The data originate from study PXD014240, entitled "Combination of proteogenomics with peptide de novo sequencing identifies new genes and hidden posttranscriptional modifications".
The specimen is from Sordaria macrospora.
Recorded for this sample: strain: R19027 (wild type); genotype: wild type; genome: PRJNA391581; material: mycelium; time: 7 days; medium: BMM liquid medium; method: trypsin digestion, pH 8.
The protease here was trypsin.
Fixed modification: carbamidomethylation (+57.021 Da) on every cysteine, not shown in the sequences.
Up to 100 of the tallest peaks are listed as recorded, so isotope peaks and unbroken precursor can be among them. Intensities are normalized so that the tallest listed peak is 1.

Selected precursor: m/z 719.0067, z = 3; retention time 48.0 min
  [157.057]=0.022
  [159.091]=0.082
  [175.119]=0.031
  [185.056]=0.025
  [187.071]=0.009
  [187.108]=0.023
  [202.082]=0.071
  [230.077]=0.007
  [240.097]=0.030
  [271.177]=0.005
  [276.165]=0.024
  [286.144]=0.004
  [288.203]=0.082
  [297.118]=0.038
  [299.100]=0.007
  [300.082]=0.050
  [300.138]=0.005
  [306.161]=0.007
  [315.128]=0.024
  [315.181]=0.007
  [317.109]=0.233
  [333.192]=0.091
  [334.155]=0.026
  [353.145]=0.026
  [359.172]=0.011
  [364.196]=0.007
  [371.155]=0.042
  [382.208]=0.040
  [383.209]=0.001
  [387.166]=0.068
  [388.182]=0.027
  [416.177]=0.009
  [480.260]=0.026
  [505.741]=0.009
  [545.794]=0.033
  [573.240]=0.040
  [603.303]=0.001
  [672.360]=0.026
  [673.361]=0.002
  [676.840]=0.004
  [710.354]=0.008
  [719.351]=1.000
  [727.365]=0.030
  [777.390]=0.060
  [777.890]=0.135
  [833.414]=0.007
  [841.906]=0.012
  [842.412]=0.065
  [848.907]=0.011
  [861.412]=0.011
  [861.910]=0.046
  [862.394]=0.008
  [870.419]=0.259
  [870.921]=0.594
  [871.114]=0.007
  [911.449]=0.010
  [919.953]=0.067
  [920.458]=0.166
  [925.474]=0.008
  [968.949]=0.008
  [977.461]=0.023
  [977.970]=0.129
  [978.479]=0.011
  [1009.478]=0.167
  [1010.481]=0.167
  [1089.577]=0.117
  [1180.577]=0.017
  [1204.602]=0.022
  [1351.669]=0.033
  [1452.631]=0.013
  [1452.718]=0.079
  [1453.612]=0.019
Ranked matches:
- SNDVGETTFDFNRPTGELR (confident, 99%)
Modifications: none
Molecular formula: C91H139N27O34
Calculated monoisotopic mass: 2153.9978 Da
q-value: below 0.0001
Species: Sordaria macrospora
Peaks accounted for:
175.119 y1
185.056 b2-NH3
202.082 b2
271.177 y2-NH3
288.203 y2
299.100 b3-H2O
300.082 b3-NH3
317.109 b3
388.182 a4
416.177 b4
672.360 y6
673.361 y6 M+1
777.390 y13++
841.906 y14++
861.412 y15-H2O++
861.910 y15-NH3++
870.419 y15++
911.449 y16-NH3++
919.953 y16++
925.474 y8-NH3
968.949 y17-NH3++
977.461 y17++
1089.577 y9
1204.602 y10
1351.669 y11
1452.718 y12